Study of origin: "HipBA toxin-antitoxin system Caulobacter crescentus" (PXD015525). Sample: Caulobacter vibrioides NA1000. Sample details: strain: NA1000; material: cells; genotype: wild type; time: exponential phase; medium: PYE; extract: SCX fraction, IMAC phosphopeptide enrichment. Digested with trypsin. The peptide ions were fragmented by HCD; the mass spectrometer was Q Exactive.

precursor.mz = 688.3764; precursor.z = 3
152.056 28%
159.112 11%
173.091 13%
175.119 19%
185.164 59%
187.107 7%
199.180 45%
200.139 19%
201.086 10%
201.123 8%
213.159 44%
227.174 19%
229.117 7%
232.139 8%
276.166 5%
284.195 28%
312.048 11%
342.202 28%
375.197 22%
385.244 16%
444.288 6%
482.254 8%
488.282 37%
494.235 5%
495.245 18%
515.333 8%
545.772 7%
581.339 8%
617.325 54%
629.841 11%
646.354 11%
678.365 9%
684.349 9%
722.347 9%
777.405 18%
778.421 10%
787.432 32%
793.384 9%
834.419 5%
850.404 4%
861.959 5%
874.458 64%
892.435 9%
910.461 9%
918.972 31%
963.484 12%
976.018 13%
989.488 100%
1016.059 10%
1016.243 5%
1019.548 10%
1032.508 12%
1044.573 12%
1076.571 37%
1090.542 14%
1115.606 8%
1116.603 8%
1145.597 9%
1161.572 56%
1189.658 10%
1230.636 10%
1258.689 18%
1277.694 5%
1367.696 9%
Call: ILDLIQHDAGLSVAEIAER
Confidence: 99%
PTMs: none | Molecular formula: C90H151N25O30 | Mass error: +0.7 ppm | Explained intensity: 49% | Cleavages seen: 13 of 18 | Source protein: Lrp-family transcriptional regulator (CCNA_03281, A0A0H3CCW8)
Interpreted peaks:
159.11	SV-CO internal
173.09	AE-CO internal
175.12	y1
187.11	SV internal
199.18	a2
201.09	AE internal
201.12	LS internal
227.17	b2
229.12	LD internal
342.20	b3
375.20	y3
488.28	y4
494.24	IQHD internal
617.33	y5
629.84	b12-H2O++
684.35	y13++
787.43	y7
874.46	y8
910.46	y17-NH3++
918.97	y17++
1019.55	b9
1044.57	y10
1076.57	b10
1115.61	y11
1116.60	y11 isotope
1189.66	b11
1230.64	y12
1258.69	b12-H2O
1367.70	y13